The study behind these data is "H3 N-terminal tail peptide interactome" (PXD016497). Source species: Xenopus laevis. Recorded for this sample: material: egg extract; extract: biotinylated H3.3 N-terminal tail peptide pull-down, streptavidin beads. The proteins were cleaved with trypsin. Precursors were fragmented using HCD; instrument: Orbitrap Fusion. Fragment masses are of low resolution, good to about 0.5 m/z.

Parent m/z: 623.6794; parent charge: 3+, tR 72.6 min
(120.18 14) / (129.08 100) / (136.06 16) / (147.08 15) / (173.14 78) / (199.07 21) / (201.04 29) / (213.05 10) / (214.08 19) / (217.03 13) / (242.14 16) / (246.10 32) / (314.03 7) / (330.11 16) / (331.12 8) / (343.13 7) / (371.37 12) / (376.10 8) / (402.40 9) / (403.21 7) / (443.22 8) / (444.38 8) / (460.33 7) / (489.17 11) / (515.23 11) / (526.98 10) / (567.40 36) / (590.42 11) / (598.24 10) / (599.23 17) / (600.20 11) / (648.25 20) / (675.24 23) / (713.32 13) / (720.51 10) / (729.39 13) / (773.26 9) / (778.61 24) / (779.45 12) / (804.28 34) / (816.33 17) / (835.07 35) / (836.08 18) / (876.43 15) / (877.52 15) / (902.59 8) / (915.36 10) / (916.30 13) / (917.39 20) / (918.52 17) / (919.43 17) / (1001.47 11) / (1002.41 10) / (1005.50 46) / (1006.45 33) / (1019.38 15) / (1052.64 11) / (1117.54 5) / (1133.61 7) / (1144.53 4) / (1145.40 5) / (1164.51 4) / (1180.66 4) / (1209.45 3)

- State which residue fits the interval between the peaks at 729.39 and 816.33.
  With a residue mass of 87.03, serine (S) matches the gap of 86.94.

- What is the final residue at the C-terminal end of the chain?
  Arginine (R).

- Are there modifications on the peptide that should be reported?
  No.

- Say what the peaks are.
  immonium F (120.18) | a2 (173.14) | b2 (201.04) | b3 (314.03) | y9^2 (526.98) | y6 (729.39) | y13^2 (778.61) | y7 (816.33) | y14^2 (835.07) | y8 (915.36) | y9 (1052.64) | y10 (1180.66)

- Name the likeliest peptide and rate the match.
  SILDFLQHVSPSKEIR
Confidence in the match: almost certain, 99%

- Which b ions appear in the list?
  b2 and b3.